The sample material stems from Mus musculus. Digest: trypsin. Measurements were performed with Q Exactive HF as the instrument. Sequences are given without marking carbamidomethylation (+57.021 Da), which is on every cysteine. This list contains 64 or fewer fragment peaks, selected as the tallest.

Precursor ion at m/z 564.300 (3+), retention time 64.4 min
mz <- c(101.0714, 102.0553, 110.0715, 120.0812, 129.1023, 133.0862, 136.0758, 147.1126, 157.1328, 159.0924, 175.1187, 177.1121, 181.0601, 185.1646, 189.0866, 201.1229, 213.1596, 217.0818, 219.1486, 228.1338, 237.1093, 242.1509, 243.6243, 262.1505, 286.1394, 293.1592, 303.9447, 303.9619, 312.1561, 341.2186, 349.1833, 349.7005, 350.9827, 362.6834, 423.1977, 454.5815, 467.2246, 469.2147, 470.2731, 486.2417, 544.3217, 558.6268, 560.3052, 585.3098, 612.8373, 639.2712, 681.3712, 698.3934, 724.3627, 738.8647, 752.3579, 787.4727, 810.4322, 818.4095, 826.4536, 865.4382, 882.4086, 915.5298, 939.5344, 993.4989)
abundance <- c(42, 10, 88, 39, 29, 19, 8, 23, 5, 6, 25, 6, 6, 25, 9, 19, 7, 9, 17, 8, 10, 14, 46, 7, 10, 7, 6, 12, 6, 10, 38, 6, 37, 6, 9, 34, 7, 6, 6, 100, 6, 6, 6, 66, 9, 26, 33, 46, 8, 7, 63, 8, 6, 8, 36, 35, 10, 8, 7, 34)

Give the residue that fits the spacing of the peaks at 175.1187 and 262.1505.
The observed gap, 87.0318, agrees with the residue mass of serine (S), 87.0320.

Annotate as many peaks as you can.
175.12 (y1), 262.15 (y2), 349.18 (y3), 486.24 (y4), 243.62 (y4++), 585.31 (y5), 293.16 (y5++), 698.39 (y6), 349.70 (y6++), 826.45 (y7), 939.53 (y8), 470.27 (y8++), 612.84 (y11++), 681.37 (y12++), 454.58 (y12+++), 217.08 (b2), 467.22 (b4), 639.27 (b6), 752.36 (b7), 865.44 (b8), 993.50 (b9), 469.21 (y4-NH3), 312.16 (b3-H2O), 189.09 (a2), 724.36 (a7), 558.63 (parent-NH3+++), 185.16 (int(LV-CO)), 213.16 (int(LV)), 242.15 (int(IQ)), 286.14 (int(GDI)), 341.22 (int(QLV)), 423.20 (int(LHGD)), 101.07 (imm Q), 110.07 (imm H)

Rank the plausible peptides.
DTLHGDIIQLVHSSR
ID confidence: almost certain, 99%